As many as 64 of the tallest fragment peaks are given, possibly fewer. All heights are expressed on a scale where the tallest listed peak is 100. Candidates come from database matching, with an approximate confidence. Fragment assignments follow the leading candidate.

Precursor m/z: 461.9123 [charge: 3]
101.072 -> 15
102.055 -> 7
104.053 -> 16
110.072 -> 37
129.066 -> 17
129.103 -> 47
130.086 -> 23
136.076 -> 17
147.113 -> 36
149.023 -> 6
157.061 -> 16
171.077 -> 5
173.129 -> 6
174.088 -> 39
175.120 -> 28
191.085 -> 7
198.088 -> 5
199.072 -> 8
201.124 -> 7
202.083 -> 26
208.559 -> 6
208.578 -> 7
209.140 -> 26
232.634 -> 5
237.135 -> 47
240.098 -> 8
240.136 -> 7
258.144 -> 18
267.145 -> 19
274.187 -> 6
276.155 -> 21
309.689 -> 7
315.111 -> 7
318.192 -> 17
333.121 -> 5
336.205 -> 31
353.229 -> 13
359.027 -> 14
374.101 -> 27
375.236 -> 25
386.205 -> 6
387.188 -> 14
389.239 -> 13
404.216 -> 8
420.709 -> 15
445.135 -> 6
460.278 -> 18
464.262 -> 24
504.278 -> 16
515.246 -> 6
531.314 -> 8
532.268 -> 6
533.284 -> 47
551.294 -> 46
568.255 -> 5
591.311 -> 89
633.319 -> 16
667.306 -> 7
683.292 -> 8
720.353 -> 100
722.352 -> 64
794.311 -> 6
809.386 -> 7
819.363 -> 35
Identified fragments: immonium Q at 101.07, immonium E at 102.06, immonium H at 110.07, y1-H2O at 129.10, y1-NH3 at 130.09, y1 at 147.11, int SI-CO at 173.13, int SI at 201.12, a2 at 209.14, b4 2+ at 232.63, b2 at 237.14, y2-H2O at 258.14, b5-H2O 2+ at 267.15, y2 at 276.16, b3-H2O at 318.19, b3 at 336.21, y3-H2O at 386.21, y3-NH3 at 387.19, y3 at 404.22, b4 at 464.26, y4-NH3 at 515.25, y4 at 532.27, b5-H2O at 533.28, b5 at 551.29, y5 at 633.32, y6 at 720.35
Interpretation: HVVQSISTQQEK (confidence 99%)
Molecular formula: C58H98N18O21
Theoretical neutral mass: 1382.7154 Da
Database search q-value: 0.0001
Protein match: ATP synthase peripheral stalk subunit b, mitochondrial (ATP5PB, P24539)
Taxon: Homo sapiens

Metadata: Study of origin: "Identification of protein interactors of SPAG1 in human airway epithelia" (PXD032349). Taxon: Homo sapiens. enzyme=trypsin. Instrument: Q Exactive HF (fragmentation by HCD).